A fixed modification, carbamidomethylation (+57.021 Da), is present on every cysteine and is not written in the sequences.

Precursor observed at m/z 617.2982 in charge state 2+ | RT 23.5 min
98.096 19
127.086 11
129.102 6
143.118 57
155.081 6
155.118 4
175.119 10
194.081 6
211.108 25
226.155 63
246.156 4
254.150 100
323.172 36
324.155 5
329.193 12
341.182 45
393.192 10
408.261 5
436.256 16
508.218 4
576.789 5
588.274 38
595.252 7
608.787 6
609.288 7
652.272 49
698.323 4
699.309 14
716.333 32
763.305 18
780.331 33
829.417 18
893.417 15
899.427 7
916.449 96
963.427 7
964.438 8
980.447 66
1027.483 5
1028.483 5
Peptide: [Delta:H(2)C(2)]-VQSLQGSDM[Oxidation]AR 0.90
Calculated mass: 1232.5819 Da
Error: -0.1 ppm
Share of listed intensity explained: 81%
Cleavages seen: 9 of 10
Neutral mass: 1232.582 Da
Order taken from the database: V1-Q2
Assignments: 98.096 [a1], 175.119 [y1], 226.155 [a2], 246.156 [y2], 254.150 [b2], 323.172 [b3-H2O], 324.155 [b3-NH3], 329.193 [y3-CH4SO], 341.182 [b3], 393.192 [y3], 436.256 [b4-H2O], 508.218 [y4], 588.274 [y6-CH4SO], 595.252 [y5], 608.787 [parent-NH3++], 609.288 [parent-NH3++ M+1], 652.272 [y6], 716.333 [y7-CH4SO], 763.305 [y7-NH3], 780.331 [y7], 829.417 [y8-CH4SO], 893.417 [y8], 916.449 [y9-CH4SO], 963.427 [y9-NH3], 980.447 [y9]

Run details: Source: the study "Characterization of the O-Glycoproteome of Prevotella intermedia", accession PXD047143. The sample is from Prevotella intermedia ATCC 25611 = DSM 20706. Conditions of this sample: strain: ATCC 25611. Peptides were produced with trypsin as the protease. Instrument = Orbitrap Fusion Lumos.